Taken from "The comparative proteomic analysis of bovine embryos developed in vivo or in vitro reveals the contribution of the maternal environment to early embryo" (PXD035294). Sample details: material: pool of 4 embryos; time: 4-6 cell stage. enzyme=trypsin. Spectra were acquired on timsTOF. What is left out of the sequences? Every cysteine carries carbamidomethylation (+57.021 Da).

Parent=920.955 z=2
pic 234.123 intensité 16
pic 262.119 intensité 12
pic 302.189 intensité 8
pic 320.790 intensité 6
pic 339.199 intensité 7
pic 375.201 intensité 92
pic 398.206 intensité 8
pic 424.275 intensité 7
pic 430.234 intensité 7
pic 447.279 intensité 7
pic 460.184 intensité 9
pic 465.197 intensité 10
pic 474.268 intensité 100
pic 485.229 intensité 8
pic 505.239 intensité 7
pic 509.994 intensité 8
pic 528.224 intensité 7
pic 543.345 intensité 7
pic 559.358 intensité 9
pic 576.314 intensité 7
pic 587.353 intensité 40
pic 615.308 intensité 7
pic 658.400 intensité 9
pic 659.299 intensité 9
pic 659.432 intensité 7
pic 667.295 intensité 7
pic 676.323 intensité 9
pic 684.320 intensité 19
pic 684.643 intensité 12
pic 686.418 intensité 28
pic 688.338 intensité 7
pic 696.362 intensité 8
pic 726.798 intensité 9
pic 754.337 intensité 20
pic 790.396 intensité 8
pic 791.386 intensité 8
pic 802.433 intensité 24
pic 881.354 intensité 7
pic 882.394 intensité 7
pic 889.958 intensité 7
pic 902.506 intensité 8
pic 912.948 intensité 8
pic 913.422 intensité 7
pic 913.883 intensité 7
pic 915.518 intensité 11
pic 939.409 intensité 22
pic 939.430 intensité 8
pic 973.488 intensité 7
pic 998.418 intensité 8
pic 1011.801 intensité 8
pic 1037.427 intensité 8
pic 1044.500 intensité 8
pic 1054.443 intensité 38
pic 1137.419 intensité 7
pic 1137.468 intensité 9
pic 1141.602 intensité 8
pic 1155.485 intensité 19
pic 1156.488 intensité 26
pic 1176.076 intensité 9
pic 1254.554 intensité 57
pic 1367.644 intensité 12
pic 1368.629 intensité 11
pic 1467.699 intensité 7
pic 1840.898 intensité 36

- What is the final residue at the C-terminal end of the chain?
  Arginine, R.

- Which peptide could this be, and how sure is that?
  NFLVIVTDGQSYDDVR, probability 0.99

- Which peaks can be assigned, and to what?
  234.123 (a2); 262.119 (b2); 375.201 (b3); 474.268 (b4); 559.358 (a5); 587.353 (b5); 667.295 (y5); 684.320 (y12²⁺); 686.418 (b6); 754.337 (y6); 790.396 (y14²⁺); 882.394 (y7); 902.506 (b8); 939.409 (y8); 1037.427 (y9-NH3); 1054.443 (y9); 1137.468 (y10-H2O); 1155.485 (y10); 1156.488 (y10 iso1); 1254.554 (y11); 1367.644 (y12); 1840.898 (precursor)

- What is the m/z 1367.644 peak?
  Identity of m/z 1367.644: y12 - the last 12 residues (IVTDGQSYDDVR), charge 1+.

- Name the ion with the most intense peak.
  The identity of the m/z 474.268 peak is b4: the first 4 residues (NFLV), charge 1+.

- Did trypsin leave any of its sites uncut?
  No missed cleavages.